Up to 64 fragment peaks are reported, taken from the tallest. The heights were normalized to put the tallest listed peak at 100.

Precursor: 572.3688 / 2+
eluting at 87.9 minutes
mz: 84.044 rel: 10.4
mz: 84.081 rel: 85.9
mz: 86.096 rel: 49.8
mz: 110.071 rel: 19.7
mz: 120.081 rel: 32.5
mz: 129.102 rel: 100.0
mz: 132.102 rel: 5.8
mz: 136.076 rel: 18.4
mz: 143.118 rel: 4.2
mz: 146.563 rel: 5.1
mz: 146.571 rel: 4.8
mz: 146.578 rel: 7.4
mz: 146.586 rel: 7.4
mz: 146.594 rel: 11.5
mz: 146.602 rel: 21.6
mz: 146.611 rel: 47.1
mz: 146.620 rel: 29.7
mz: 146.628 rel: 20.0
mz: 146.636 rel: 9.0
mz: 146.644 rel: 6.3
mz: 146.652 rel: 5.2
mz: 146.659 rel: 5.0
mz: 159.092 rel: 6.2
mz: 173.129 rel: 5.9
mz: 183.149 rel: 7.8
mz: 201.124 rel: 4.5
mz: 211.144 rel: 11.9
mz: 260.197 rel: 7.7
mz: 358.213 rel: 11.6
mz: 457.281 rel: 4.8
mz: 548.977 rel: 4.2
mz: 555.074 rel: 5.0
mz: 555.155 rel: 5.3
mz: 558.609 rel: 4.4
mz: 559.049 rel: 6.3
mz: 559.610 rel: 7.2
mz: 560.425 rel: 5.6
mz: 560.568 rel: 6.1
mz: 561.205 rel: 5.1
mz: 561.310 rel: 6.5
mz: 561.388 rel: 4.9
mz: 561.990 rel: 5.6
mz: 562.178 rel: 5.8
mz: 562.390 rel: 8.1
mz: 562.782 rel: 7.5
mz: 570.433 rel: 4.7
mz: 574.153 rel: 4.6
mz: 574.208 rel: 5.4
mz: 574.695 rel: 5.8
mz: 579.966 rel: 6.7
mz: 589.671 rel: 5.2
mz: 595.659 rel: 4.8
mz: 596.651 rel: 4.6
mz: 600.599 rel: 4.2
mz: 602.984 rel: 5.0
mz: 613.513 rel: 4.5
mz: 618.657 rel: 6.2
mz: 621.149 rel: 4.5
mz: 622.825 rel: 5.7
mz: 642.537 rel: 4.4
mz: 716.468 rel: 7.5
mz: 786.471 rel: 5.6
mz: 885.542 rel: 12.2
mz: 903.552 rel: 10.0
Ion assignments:
84.081  imm(K-NH3)
86.096  imm(L/I)
120.081  imm(F)
132.102  y1
159.092  imm(W)
260.197  y2
716.468  y6
Candidates, best first:
1. KLWPLFVKL, 80%
2. PLFVKLLGRT, 10%
Observed mass: 1142.723 Da

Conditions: Sample from Homo sapiens. Sample conditions: run type: fraction series; strain: SK-N-MC expressing HLA-A*02:01; material: cells; health: Ewing sarcoma; treatment: interferon gamma; dose: 100 IU/mL; time: 24 h; extract: HLA class I peptides (bb7.2 immunoprecipitation); fraction: 6. Enzyme field: none; sample not digested. Mass spectrometer: Orbitrap Fusion. Fragmentation method: HCD.